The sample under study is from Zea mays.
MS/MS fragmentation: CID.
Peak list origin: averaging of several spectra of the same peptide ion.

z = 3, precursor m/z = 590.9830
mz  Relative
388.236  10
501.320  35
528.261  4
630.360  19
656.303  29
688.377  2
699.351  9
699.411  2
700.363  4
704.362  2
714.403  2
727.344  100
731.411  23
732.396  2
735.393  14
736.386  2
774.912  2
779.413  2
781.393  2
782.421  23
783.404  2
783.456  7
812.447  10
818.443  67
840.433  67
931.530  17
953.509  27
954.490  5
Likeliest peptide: [Acetyl]-AREEQALLSTEIVNR
Reliability: high
Could also be: none
Molecular formula: C74H127N23O27 | Monoisotopic mass: 1769.9272 Da | Explained intensity: 84% | Cleavages seen: 9 of 14 | Residues the ladder does not order: A1-E4, V13-R15
Identified fragments: 388.236 (y3); 501.320 (y4); 528.261 (b4); 630.360 (y5); 656.303 (b5); 699.351 (a6); 700.363 (a6 13C); 714.403 (y6-NH3); 727.344 (b6); 731.411 (y6); 818.443 (y7); 840.433 (b7); 931.530 (y8); 953.509 (b8)